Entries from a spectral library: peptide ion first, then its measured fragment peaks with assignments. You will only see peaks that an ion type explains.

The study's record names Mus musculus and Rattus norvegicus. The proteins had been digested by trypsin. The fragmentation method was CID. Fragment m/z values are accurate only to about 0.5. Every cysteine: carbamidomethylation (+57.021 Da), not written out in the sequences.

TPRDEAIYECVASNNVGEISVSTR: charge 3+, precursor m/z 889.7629
363.21[22] (y3);
462.31[8] (y4);
549.29[48] (y5);
618.51[7] (b10 2+);
662.37[30] (y6);
663.29[8] (y6 isotope);
667.64[10] (y13 2+);
703.68[9] (b12 2+);
783.47[19] (b7);
784.53[6] (b7 isotope);
791.41[8] (y7);
795.01[10] (b14-H2O 2+);
830.37[9] (y8-H2O);
848.49[100] (y8);
849.54[24] (y8 isotope);
861.21[17] (b15 2+ or y16 2+);
910.59[12] (b16 2+);
946.50[14] (b8);
947.55[23] (y9);
948.70[8] (y9 isotope);
1003.59[20] (b18 2+);
1051.18[17] (b19-H2O 2+);
1060.24[40] (b19 2+);
1061.51[16] (y10);
1062.50[6] (y10 isotope);
1075.62[11] (b9);
1076.54[6] (b9 isotope);
1103.47[11] (b20 2+);
1144.28[29] (b21-H2O 2+);
1153.26[31] (b21 2+);
1175.69[9] (y11);
1196.79[7] (b22 2+);
1262.65[10] (y12);
1263.66[5] (y12 isotope);
1333.75[11] (y13);
1334.71[14] (b11);
1405.80[10] (b12);
1406.74[8] (b12 isotope)
Estimated probability: 99%

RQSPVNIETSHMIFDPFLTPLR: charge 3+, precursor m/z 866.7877
486.44[6] (y4);
568.27[6] (b5);
616.44[32] (b11-H2O 2+);
625.43[38] (b11 2+);
682.31[19] (b6);
690.95[54] (b12 2+);
744.08[5] (y12 2+);
747.44[41] (b13 2+);
767.52[6] (a7);
795.43[11] (b7);
820.81[12] (b14 2+);
826.50[13] (y7-NH3);
838.27[11] (y14 2+);
843.55[100] (y7);
844.58[9] (y7 isotope);
878.44[18] (b15 2+);
924.51[24] (b8);
958.64[17] (y8);
1000.55[5] (b17 2+);
1025.59[13] (b9);
1094.58[22] (b10-H2O);
1098.62[5] (b19-H2O 2+);
1105.64[44] (y9);
1106.69[7] (y9 isotope);
1112.62[30] (b10);
1218.72[39] (y10);
1249.62[5] (b11);
1349.77[16] (y11);
1350.83[5] (y11 isotope)
Estimated probability: 99%